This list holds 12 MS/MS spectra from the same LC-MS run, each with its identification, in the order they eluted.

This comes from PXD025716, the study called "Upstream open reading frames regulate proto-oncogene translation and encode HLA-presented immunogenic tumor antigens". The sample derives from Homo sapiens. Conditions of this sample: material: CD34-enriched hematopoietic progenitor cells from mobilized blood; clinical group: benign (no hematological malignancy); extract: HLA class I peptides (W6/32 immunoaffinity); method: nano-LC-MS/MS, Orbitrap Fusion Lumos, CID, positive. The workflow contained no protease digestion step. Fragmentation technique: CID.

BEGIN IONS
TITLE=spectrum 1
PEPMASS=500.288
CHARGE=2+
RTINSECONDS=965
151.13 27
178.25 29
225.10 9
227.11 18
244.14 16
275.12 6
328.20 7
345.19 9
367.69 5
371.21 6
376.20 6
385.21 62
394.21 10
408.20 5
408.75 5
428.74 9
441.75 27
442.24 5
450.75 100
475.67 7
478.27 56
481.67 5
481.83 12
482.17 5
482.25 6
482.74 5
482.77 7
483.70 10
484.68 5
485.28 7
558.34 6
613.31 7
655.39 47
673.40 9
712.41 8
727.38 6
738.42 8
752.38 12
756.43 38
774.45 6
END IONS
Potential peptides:
1) SRTPGNRIV (confidence 99%)
Theoretical neutral mass: 998.5621 Da
Neutral mass: 998.561 Da
Order not shown by the fragments: S1-R2, G5-N6
Assignments: 558.34 y5+, 655.39 y6+ +P, 328.20 y6++, 756.43 y7+ +T, 244.14 b2+ +SR, 345.19 b3+ +T, 442.24 b4+ +P, 613.31 b6+ +GN, 385.21 b7++ +R, 441.75 b8++ +I, 738.42 y7-H2O+, 227.11 b2-NH3+, 752.38 b7-NH3+, 376.20 b7-H2O++

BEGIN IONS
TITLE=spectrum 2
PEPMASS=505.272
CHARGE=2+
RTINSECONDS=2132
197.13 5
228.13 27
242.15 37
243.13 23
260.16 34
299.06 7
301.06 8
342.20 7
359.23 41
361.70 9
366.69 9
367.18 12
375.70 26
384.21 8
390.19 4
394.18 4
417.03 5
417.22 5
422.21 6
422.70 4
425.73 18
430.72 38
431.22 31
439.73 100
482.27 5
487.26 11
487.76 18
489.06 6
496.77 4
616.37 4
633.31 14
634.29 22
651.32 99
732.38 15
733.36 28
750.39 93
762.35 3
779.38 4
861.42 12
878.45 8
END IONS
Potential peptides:
1) QHQSGIVQL (confidence 90%)
Theoretical neutral mass: 1008.5352 Da
Neutral mass: 1008.529 Da
Order not shown by the fragments: Q1-Q3, S4-I6
Assignments: 260.16 y2+ +QL, 359.23 y3+ +V, 616.37 y6+ +SGI, 394.18 b3+ +QHQ, 651.32 b6+ +SGI, 750.39 b7+ +V, 375.70 b7++, 878.45 b8+ +Q, 439.73 b8++, 242.15 y2-H2O+, 243.13 y2-NH3+, 342.20 y3-NH3+, 633.31 b6-H2O+, 634.29 b6-NH3+, 732.38 b7-H2O+, 733.36 b7-NH3+, 366.69 b7-H2O++, 367.18 b7-NH3++, 861.42 b8-NH3+, 430.72 b8-H2O++, 431.22 b8-NH3++, 496.77 parent-NH3++, 228.13 internal-VQ

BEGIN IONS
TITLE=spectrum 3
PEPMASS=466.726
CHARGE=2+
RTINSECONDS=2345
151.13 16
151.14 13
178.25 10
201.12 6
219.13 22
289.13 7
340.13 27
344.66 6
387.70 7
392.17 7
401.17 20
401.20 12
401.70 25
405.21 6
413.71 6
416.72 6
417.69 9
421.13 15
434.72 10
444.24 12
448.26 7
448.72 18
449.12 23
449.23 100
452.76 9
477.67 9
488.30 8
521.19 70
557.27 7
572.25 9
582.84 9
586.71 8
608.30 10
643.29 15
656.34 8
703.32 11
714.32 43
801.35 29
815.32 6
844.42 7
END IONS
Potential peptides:
1) SHEAFAASL (confidence 99%)
Theoretical neutral mass: 931.4399 Da
Neutral mass: 931.437 Da
Order not shown by the fragments: S1-F5
Assignments: 219.13 y2+ +SL, 572.25 b5+, 643.29 b6+ +A, 714.32 b7+ +A, 801.35 b8+ +S, 401.17 b8++, 201.12 y2-H2O+, 392.17 b8-H2O++

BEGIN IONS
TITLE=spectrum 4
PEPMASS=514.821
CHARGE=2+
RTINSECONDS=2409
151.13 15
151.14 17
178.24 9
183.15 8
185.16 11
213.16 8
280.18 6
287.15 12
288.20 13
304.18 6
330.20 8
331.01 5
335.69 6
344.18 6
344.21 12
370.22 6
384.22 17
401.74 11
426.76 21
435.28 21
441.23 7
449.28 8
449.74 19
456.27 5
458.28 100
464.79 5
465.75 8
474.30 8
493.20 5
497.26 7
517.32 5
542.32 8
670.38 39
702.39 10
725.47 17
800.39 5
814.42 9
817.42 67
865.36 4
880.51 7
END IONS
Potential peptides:
1) FRVRQPIL (confidence 99%)
Theoretical neutral mass: 1027.6291 Da
Neutral mass: 1027.627 Da
Order not shown by the fragments: F1-R2, V3-R4, P6-I7
Assignments: 725.47 y6+, 304.18 b2+ +FR, 280.18 b4++ +VR, 344.21 b5++ +Q, 449.28 b7++ +PI, 287.15 b2-NH3+, 542.32 b4-NH3+, 670.38 b5-NH3+, 335.69 b5-NH3++, 384.22 b6-NH3++, 880.51 b7-NH3+

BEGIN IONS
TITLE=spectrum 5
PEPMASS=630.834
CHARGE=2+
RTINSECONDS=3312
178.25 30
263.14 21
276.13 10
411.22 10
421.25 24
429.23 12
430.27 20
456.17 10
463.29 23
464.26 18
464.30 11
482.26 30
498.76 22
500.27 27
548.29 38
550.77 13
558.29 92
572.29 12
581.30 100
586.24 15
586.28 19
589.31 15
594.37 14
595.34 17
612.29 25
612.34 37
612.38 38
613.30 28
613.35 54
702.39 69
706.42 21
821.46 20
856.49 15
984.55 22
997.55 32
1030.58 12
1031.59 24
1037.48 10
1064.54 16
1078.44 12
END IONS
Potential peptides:
1) VPDQDTAIRVF (confidence 99%)
Theoretical neutral mass: 1259.6510 Da
Neutral mass: 1259.653 Da
Order not shown by the fragments: D3-Q4, T6-I8
Assignments: 421.25 y3+ +RVF, 706.42 y6+ +TAI, 821.46 y7+ +D, 1064.54 y9+ +DQ, 581.30 y10++ +P, 498.76 b9++, 548.29 b10++ +V, 572.29 y10-H2O++, 456.17 internal-PDQD

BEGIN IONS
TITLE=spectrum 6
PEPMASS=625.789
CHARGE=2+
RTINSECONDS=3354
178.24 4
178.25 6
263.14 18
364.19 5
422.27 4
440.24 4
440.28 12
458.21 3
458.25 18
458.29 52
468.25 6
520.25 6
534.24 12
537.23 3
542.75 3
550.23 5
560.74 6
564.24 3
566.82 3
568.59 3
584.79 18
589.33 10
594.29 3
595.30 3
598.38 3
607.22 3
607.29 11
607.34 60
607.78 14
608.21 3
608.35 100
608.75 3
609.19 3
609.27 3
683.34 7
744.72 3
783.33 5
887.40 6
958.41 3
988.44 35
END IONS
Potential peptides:
1) LPEGASQGM(ox)TPF (confidence 90%)
Theoretical neutral mass: 1249.5649 Da
Neutral mass: 1249.563 Da
Order not shown by the fragments: L1-A5, S6-Q7, G8-M9, P11-F12
Assignments: 263.14 y2+ +PF, 364.19 y3+ +T, 783.33 y7+, 468.25 b5+, 683.34 b7+ +SQ, 887.40 b9+ +GM(ox), 988.44 b10+ +T, 550.23 y5-H2O+

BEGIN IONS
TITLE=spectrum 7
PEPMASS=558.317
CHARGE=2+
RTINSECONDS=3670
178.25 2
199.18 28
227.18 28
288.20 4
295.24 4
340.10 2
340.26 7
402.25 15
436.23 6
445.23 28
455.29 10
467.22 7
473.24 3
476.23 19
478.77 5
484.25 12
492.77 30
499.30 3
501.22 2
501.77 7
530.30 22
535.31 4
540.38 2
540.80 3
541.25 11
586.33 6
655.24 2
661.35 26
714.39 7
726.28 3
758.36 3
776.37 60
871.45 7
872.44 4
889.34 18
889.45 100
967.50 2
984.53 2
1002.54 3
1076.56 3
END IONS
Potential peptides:
1) LLLDMQNRL (confidence 99%)
Theoretical neutral mass: 1114.6169 Da
Neutral mass: 1114.619 Da
Order not shown by the fragments: none
Assignments: 288.20 y2+ +RL, 402.25 y3+ +N, 530.30 y4+ +Q, 661.35 y5+ +M, 776.37 y6+ +D, 889.45 y7+ +L, 445.23 y7++, 1002.54 y8+ +L, 501.77 y8++, 227.18 b2+ +LL, 340.26 b3+ +L, 455.29 b4+ +D, 586.33 b5+ +M, 714.39 b6+ +Q, 984.53 b8+ +NR, 492.77 b8++, 758.36 y6-H2O+, 871.45 y7-H2O+, 872.44 y7-NH3+, 436.23 y7-H2O++, 967.50 b8-NH3+, 484.25 b8-NH3++, 199.18 a2+, 473.24 internal-LLDM

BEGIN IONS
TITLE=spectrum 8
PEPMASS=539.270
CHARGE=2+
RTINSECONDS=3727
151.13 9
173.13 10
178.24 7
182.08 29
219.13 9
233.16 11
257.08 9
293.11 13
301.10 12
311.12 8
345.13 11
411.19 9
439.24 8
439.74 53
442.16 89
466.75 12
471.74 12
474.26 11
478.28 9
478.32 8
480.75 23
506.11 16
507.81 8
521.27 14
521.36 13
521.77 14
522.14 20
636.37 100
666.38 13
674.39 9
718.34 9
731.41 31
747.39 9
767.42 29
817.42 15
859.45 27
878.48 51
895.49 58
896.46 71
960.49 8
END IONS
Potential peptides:
1) LPPNTIMEY (confidence 90%)
Theoretical neutral mass: 1076.5212 Da
Neutral mass: 1076.525 Da
Order not shown by the fragments: L1-I6
Assignments: 182.08 y1+ +Y, 311.12 y2+ +E, 442.16 y3+ +M, 636.37 b6+, 767.42 b7+ +M, 293.11 y2-H2O+

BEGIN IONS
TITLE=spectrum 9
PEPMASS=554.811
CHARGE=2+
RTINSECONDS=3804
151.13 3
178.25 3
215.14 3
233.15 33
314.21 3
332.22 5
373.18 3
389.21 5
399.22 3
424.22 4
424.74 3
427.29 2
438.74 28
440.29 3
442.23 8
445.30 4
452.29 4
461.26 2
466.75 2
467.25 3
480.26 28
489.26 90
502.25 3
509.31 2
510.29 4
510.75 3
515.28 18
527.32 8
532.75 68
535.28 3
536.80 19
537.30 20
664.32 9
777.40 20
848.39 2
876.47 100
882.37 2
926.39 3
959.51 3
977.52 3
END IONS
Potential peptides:
1) HHFLELVTL (confidence 99%)
Theoretical neutral mass: 1107.6077 Da
Neutral mass: 1107.607 Da
Order not shown by the fragments: H1-L4
Assignments: 233.15 y2+ +TL, 332.22 y3+ +V, 445.30 y4+ +L, 535.28 b4+, 664.32 b5+ +E, 777.40 b6+ +L, 389.21 b6++, 876.47 b7+ +V, 438.74 b7++, 977.52 b8+ +T, 489.26 b8++, 215.14 y2-H2O+, 314.21 y3-H2O+, 427.29 y4-H2O+, 959.51 b8-H2O+, 480.26 b8-H2O++

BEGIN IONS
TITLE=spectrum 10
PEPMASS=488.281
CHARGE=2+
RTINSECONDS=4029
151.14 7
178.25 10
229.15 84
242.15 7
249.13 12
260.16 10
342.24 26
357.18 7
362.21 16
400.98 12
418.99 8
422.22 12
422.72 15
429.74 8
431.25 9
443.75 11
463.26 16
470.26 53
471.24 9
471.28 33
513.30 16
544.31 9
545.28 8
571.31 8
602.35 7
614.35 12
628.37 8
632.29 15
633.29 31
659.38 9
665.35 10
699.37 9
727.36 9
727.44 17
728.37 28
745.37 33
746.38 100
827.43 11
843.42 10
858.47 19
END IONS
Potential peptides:
1) ILTNATIMV (confidence 90%)
Theoretical neutral mass: 974.5471 Da
Neutral mass: 974.547 Da
Order not shown by the fragments: I1-A5
Assignments: 249.13 y2+ +MV, 362.21 y3+ +I, 463.26 y4+ +T, 513.30 b5+, 614.35 b6+ +T, 727.44 b7+ +I, 858.47 b8+ +M

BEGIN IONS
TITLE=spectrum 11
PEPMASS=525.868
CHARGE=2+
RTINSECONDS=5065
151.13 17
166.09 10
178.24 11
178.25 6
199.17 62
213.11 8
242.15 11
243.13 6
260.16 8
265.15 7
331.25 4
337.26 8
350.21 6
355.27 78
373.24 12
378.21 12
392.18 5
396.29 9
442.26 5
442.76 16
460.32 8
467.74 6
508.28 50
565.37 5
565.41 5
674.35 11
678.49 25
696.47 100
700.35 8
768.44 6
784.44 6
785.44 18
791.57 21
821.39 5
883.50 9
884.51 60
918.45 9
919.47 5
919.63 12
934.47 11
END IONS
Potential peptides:
1) KLIPLLLQL (confidence 99%)
Theoretical neutral mass: 1049.7213 Da
Neutral mass: 1049.721 Da
Order not shown by the fragments: K1-I3, P4-L5
Assignments: 260.16 y2+ +QL, 373.24 y3+ +L, 696.47 y6+ +PLL, 355.27 b3+ +KLI, 565.41 b5+ +PL, 678.49 b6+ +L, 791.57 b7+ +L, 396.29 b7++, 919.63 b8+ +Q, 460.32 b8++, 242.15 y2-H2O+, 243.13 y2-NH3+, 337.26 b3-H2O+, 565.37 internal-PLLLQ

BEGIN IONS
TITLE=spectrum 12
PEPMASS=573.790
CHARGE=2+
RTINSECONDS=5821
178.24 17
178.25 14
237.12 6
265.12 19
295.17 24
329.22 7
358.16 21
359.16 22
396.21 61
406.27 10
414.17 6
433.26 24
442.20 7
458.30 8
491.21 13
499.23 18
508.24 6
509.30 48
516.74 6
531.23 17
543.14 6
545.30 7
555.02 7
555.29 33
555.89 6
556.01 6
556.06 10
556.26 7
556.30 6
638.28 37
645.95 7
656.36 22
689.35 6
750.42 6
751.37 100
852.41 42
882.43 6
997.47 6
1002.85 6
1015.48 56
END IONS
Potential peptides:
1) FVDEFLTYL (confidence 99%)
Theoretical neutral mass: 1145.5645 Da
Neutral mass: 1145.565 Da
Order not shown by the fragments: F1-E4
Assignments: 295.17 y2+ +YL, 396.21 y3+ +T, 509.30 y4+ +L, 656.36 y5+ +F, 491.21 b4+, 638.28 b5+ +F, 751.37 b6+ +L, 852.41 b7+ +T, 1015.48 b8+ +Y, 882.43 y7-H2O+, 997.47 b8-H2O+, 237.12 internal-TY-CO, 265.12 internal-TY